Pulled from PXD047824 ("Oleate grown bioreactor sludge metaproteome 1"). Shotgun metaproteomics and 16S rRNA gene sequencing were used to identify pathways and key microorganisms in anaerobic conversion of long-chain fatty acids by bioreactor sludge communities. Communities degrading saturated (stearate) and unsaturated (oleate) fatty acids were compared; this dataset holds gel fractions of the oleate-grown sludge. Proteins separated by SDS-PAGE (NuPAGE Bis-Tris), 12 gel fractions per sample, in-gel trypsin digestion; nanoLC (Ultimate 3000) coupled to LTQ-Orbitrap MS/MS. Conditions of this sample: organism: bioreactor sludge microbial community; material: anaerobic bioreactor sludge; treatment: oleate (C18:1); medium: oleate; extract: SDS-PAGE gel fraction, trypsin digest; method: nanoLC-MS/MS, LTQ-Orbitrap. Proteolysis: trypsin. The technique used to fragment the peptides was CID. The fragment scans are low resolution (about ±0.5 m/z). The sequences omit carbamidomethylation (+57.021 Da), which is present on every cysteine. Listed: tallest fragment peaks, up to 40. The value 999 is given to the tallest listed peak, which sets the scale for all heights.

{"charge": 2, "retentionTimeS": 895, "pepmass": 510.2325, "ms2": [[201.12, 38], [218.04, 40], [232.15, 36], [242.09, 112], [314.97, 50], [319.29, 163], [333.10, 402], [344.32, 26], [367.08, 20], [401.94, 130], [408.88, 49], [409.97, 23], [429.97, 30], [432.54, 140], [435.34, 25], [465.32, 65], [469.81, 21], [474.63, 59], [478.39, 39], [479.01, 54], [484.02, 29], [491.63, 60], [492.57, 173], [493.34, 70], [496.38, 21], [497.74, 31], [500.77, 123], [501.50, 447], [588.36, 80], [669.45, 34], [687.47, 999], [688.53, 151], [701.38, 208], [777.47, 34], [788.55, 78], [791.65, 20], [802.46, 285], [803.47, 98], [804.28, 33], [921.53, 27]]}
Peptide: GCDPGTLSGR
ID confidence: 0.99
Chemical formula: C39H66N14O16S | Calculated monoisotopic mass: 1018.4502 Da | Precursor error: +0.2 ppm | Matched intensity: 73% | Bonds covered: 5 of 9 | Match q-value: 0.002
Peak annotations: {"218.04": "b2", "232.15": "y2", "319.29": "y3", "333.10": "b3", "344.32": "y7^2", "401.94": "y8^2", "432.54": "y4", "501.50": "precursor-18^2", "588.36": "b6", "669.45": "y7-18", "687.47": "y7", "688.53": "y7 M+1", "701.38": "b7", "788.55": "b8", "802.46": "y8", "803.47": "y8 M+1"}